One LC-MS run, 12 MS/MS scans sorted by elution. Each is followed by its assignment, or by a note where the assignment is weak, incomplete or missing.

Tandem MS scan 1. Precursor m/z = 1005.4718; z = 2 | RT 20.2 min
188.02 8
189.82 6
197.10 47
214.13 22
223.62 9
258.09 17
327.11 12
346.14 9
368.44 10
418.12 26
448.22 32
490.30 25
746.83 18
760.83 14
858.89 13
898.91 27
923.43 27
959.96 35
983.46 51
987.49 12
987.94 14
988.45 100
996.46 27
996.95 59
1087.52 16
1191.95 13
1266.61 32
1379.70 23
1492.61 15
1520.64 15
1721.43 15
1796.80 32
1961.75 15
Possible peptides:
* GRPC[+57.0215]C[+57.0215]IGTK[+57.0215]GSC[+57.0215]EITTR | unlikely
Fragment matches:
* 490.30 = y4
* 923.43 = y8
* 1266.61 = y11
* 1379.70 = y12
* 1796.80 = y15
* 898.91 = y15^2
* 214.13 = b2
* 1087.52 = b9
* 1520.64 = b13
* 760.83 = b13^2
* 197.10 = b2-NH3
* 858.89 = b15-H2O^2
* 996.46 = prec-H2O^2
* 996.95 = prec-NH3^2
* 258.09 = PC[+57.0215] internal
* 418.12 = PC[+57.0215]C[+57.0215] internal

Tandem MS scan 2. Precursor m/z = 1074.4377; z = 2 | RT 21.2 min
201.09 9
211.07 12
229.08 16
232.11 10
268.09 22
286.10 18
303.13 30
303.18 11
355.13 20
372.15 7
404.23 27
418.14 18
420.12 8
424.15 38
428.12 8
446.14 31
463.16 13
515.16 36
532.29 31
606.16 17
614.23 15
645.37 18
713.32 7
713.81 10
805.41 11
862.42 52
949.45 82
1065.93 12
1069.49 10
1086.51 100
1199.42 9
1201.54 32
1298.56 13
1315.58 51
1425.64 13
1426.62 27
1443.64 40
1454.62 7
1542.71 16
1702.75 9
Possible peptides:
* [+26.0157]-DSGC[+57.0215]C[+57.0215]VQNDHSGC[+57.0215]IQTQR | probable
Fragment matches:
* 303.18 = y2
* 404.23 = y3
* 532.29 = y4
* 645.37 = y5
* 805.41 = y6
* 862.42 = y7
* 949.45 = y8
* 1086.51 = y9
* 1201.54 = y10
* 1315.58 = y11
* 1443.64 = y12
* 1542.71 = y13
* 1702.75 = y14
* 229.08 = b2
* 286.10 = b3
* 446.14 = b4
* 606.16 = b5
* 1199.42 = b10
* 1069.49 = y9-NH3
* 1298.56 = y11-NH3
* 1425.64 = y12-H2O
* 1426.62 = y12-NH3
* 713.32 = y12-H2O^2
* 713.81 = y12-NH3^2
* 211.07 = b2-H2O
* 268.09 = b3-H2O
* 428.12 = b4-H2O
* 201.09 = a2
* 418.14 = a4
* 1065.93 = prec-NH3^2

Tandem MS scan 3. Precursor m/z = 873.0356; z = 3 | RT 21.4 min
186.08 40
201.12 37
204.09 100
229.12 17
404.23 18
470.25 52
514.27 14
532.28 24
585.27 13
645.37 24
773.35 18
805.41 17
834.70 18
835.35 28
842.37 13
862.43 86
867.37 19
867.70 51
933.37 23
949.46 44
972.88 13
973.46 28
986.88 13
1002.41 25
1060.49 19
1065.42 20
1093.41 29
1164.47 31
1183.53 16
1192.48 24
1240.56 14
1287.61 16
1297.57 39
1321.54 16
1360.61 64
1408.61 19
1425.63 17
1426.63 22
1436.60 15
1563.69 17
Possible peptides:
* DLERDSGC[+57.0215]C[+57.0215]VQND[-18.0106]HSGC[+57.0215]IQTQR | probable
Fragment matches:
* 404.23 = y3
* 532.28 = y4
* 645.37 = y5
* 805.41 = y6
* 862.43 = y7
* 949.46 = y8
* 1183.53 = y10
* 1297.57 = y11
* 1425.63 = y12
* 834.70 = y21^3
* 229.12 = b2
* 514.27 = b4
* 773.35 = b7
* 933.37 = b8
* 1093.41 = b9
* 1192.48 = b10
* 986.88 = b17^2
* 1408.61 = y12-NH3
* 201.12 = a2
* 1065.42 = a9
* 867.37 = prec-NH3^3
* 867.70 = prec-NH3^3+i
* 1426.63 = y12+i

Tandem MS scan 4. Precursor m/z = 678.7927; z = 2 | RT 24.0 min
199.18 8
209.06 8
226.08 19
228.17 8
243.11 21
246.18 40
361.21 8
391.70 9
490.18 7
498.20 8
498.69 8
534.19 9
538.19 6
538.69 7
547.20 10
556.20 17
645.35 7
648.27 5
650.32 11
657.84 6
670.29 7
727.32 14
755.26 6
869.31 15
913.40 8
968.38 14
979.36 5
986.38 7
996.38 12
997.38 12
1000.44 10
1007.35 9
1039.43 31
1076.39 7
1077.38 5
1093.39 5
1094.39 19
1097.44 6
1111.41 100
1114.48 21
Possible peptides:
* NQNSWGTGEDVK + a sodium ion in place of a proton (+21.982 Da) (site open) | probable
Fragment matches:
* 246.18 = y2
* 361.21 = y3
* 727.32 = y7
* 913.40 = y8
* 1000.44 = y9
* 1114.48 = y10
* 243.11 = b2
* 996.38 = b9
* 1111.41 = b10
* 228.17 = y2-H2O
* 226.08 = b2-NH3
* 979.36 = b9-NH3
* 1093.39 = b10-H2O
* 968.38 = a9
* 997.38 = b9+i

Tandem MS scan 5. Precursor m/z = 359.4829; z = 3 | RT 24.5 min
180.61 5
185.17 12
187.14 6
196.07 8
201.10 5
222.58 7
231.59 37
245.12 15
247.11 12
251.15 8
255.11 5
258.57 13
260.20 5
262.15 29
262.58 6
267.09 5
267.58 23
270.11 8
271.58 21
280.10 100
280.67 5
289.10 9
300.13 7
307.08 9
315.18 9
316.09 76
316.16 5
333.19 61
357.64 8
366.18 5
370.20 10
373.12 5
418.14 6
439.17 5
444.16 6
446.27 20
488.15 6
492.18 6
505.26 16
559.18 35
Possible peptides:
* AQYDDIASR with a calcium ion in place of two protons (+37.947 Da) (unlocalised) | probable
Fragment matches:
* 262.15 = y2
* 333.19 = y3
* 446.27 = y4
* 300.13 = y5^2
* 357.64 = y6^2
* 439.17 = y7^2
* 245.12 = y2-NH3
* 315.18 = y3-H2O
* 316.16 = y3-NH3

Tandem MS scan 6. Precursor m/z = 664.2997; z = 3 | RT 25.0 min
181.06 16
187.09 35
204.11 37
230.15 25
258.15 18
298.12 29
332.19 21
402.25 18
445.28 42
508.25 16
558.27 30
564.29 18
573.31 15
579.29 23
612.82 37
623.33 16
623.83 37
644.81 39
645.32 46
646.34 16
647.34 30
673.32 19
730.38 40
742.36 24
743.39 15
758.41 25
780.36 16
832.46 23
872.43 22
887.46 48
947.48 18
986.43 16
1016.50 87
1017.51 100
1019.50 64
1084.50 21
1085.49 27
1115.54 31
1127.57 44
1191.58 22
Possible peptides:
* WQDDTGPPM[+15.9949]DK[+57.0215]SDLGQK | likely
Fragment matches:
* 332.19 = y3
* 445.28 = y4
* 647.34 = y6
* 832.46 = y7
* 947.48 = y8
* 1191.58 = y10
* 644.81 = y11^2
* 673.32 = y12^2
* 258.15 = y2-NH3
* 1127.57 = y10-CH4SO
* 612.82 = y11-CH4SO^2
* 298.12 = b2-NH3

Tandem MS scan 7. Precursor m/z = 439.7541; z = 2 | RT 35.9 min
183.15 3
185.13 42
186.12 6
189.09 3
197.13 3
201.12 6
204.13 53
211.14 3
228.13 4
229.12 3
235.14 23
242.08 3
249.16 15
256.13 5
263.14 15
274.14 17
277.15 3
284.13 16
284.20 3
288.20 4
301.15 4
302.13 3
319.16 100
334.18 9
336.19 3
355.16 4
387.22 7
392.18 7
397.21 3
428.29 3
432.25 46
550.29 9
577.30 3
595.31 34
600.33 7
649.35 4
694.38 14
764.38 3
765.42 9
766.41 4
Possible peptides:
* LAVYIDK[+57.0215] | likely
Fragment matches:
* 204.13 = y1
* 319.16 = y2
* 432.25 = y3
* 595.31 = y4
* 694.38 = y5
* 765.42 = y6
* 185.13 = b2
* 284.20 = b3
* 186.12 = y1-H2O
* 301.15 = y2-H2O
* 302.13 = y2-NH3
* 577.30 = y4-H2O
* 201.12 = ID-CO internal
* 229.12 = ID internal
* 235.14 = VY-CO internal
* 249.16 = YI-CO internal
* 263.14 = VY internal
* 277.15 = YI internal
* 334.18 = AVY internal
* 392.18 = YID internal

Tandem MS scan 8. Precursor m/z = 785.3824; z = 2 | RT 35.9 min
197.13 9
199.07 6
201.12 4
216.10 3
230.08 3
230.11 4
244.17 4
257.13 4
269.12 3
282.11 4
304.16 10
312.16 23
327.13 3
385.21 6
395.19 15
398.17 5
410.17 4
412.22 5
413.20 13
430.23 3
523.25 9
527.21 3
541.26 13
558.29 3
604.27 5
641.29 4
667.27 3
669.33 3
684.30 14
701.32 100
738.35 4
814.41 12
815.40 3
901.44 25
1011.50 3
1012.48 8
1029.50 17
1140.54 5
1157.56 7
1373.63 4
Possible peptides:
* [+26.0157]-LGDTQQSIPGNEER | probable
Fragment matches:
* 304.16 = y2
* 604.27 = y5
* 701.32 = y6
* 814.41 = y7
* 901.44 = y8
* 1029.50 = y9
* 1157.56 = y10
* 1373.63 = y12
* 197.13 = b2
* 312.16 = b3
* 413.20 = b4
* 541.26 = b5
* 669.33 = b6
* 684.30 = y6-NH3
* 1011.50 = y9-H2O
* 1012.48 = y9-NH3
* 1140.54 = y10-NH3
* 395.19 = b4-H2O
* 523.25 = b5-H2O
* 738.35 = b7-H2O
* 385.21 = a4
* 201.12 = SI internal
* 216.10 = QS internal
* 230.11 = TQ internal
* 257.13 = QQ internal
* 269.12 = PGN internal
* 398.17 = PGNE internal
* 527.21 = PGNEE internal

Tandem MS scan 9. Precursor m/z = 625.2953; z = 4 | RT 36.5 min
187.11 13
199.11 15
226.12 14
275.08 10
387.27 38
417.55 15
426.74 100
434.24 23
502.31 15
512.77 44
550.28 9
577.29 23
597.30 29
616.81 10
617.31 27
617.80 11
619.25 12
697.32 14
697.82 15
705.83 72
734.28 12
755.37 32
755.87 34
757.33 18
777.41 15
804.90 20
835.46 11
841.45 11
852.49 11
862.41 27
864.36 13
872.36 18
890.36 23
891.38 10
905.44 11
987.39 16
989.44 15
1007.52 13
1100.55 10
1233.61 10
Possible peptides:
* GVSGSC[+57.0215]NIDVVC[+57.0215]PEGN[+0.9840]GHRDVIR | probable
Fragment matches:
* 387.27 = y3
* 426.74 = y7^2
* 512.77 = y9^2
* 577.29 = y10^2
* 417.55 = y11^3
* 705.83 = y12^2
* 755.37 = y13^2
* 804.90 = y14^2
* 862.41 = y15^2
* 989.44 = b10
* 835.46 = y7-NH3
* 1233.61 = y11-NH3
* 616.81 = y11-H2O^2
* 697.32 = y12-NH3^2
* 226.12 = b3-H2O
* 757.33 = b8-H2O
* 872.36 = b9-H2O
* 187.11 = VS internal
* 275.08 = C[+57.0215]N internal
* 697.82 = y12-NH3^2+i
* 755.87 = y13^2+i

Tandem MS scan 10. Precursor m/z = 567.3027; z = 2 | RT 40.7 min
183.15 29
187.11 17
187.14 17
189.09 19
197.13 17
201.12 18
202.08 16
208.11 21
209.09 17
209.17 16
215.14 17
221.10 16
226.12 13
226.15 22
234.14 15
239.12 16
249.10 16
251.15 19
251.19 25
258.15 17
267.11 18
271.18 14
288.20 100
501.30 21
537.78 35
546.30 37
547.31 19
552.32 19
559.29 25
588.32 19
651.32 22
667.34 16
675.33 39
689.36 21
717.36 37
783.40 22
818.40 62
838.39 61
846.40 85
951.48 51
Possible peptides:
* [+26.0157]-RLYEEEIR | probable
Fragment matches:
* 288.20 = y2
* 546.30 = y4
* 675.33 = y5
* 838.39 = y6
* 951.48 = y7
* 588.32 = b4
* 717.36 = b5
* 846.40 = b6
* 271.18 = y2-NH3
* 689.36 = a5
* 818.40 = a6

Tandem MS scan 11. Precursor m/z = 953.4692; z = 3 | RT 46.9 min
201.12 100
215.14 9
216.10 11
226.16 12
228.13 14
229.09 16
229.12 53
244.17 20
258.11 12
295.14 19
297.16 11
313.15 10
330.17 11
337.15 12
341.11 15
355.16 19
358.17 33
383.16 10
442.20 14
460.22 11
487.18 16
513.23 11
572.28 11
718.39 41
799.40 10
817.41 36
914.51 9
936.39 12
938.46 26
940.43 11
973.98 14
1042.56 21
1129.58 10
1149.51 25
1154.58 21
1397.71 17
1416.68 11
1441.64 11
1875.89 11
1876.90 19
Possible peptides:
* DLELPSQEAPSFQGTESPKPC[+57.0215]K[+57.0215]MPK | unlikely
* DLELPSQEAPSFQGTESPKPC[+57.0215]KM[+57.0215]PK | unlikely
Fragment matches for the first candidate:
* 244.17 = y2
* 817.41 = y6
* 1042.56 = y8
* 1129.58 = y9
* 1416.68 = y12
* 1875.89 = y16
* 938.46 = y16^2
* 973.98 = y17^2
* 229.12 = b2
* 358.17 = b3
* 226.16 = y2-H2O
* 201.12 = a2
* 330.17 = a3
* 216.10 = SQ internal
* 258.11 = QE internal
* 295.14 = PSQ-H2O internal
* 313.15 = PSQ internal
* 442.20 = PSQE internal
* 460.22 = PSFQ internal
* 513.23 = PSQEA internal
* 799.40 = PKPC[+57.0215]K[+57.0215]M internal
* 1876.90 = y16+i

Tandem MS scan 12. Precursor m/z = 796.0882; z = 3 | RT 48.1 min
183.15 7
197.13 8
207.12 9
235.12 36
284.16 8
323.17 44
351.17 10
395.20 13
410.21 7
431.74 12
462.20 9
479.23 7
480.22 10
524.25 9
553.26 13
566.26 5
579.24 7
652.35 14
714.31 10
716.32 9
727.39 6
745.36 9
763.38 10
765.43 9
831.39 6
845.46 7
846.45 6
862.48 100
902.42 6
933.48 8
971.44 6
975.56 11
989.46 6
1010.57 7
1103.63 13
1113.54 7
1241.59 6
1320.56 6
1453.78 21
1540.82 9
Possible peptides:
* GIPHSASPVSPD[-18.0106]GVQIPLKEYGR | unlikely
Fragment matches:
* 395.20 = y3
* 524.25 = y4
* 652.35 = y5
* 765.43 = y6
* 862.48 = y7
* 431.74 = y7^2
* 975.56 = y8
* 1103.63 = y9
* 1453.78 = y13
* 727.39 = y13^2
* 1540.82 = y14
* 846.45 = b9
* 933.48 = b10
* 845.46 = y7-NH3
* 197.13 = PV internal
* 207.12 = PH-CO internal
* 235.12 = PH internal
* 284.16 = SPV internal
* 351.17 = PD[-18.0106]GV internal
* 479.23 = PD[-18.0106]GVQ internal
* 480.22 = PHSAS internal

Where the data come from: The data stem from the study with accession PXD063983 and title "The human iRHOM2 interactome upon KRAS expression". Sample organism: Homo sapiens. Sample conditions: material: cells (anti-HA immunoprecipitate); genotype: HA-iRhom2 wild type; treatment: GFP control; medium: DMEM high glucose with 10% FBS; extract: anti-HA pull-down, on-bead tryptic digest. Cleaved with trypsin. The instrument in this experiment was Q Exactive; ions were fragmented by HCD.